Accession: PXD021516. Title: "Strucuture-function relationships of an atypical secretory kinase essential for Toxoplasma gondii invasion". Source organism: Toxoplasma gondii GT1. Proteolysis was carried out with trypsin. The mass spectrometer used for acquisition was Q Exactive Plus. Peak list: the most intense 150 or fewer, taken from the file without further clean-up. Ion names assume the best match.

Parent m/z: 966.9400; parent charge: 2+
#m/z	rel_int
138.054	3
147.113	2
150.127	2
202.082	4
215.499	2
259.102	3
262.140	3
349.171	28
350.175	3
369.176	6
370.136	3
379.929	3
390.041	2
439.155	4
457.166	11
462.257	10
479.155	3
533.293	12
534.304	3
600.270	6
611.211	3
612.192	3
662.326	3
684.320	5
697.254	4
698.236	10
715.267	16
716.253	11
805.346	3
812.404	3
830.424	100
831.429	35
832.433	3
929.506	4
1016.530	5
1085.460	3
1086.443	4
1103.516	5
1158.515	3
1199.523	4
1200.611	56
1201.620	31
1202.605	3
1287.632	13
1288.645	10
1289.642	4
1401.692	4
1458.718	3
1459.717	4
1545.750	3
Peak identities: y1 at 147.113 | y2 at 262.140 | y3 at 349.171 | y4 at 462.257 | y5 at 533.293 | y6 at 662.326 | y8 at 830.424 | y9 at 929.506 | y10 at 1016.530 | y12 at 1200.611 | y13 at 1287.632 | y14 at 1401.692 | y15 at 1458.718 | y16 at 1545.750 | y8-H2O at 812.404 | b4-H2O at 370.136 | b5-H2O at 457.166 | b8-H2O at 715.267 | b8-NH3 at 716.253 | b12-H2O at 1085.460 | b12-NH3 at 1086.443 | internal SN at 202.082 | internal GSN at 259.102 | internal PAEA at 369.176 | y3+i at 350.175 | y8+i at 831.429 | y8+2i at 832.433 | y12+i at 1201.620 | y13+i at 1288.645 | y13+2i at 1289.642 | y15+i at 1459.717
Candidate: EGSNSGNSPSSVPAEAISDK
Probability: 0.99
Theoretical neutral mass: 1931.8708 Da
Mass error: -2.8 ppm
Intensity explained: 85%
Bonds covered: 14 of 19
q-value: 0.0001
Protein: Lysine decarboxylase family protein (TGGT1_236570, S7W5X6)
Protein positions: 28-47
Organism: Toxoplasma gondii
Observed mass: 1931.865 Da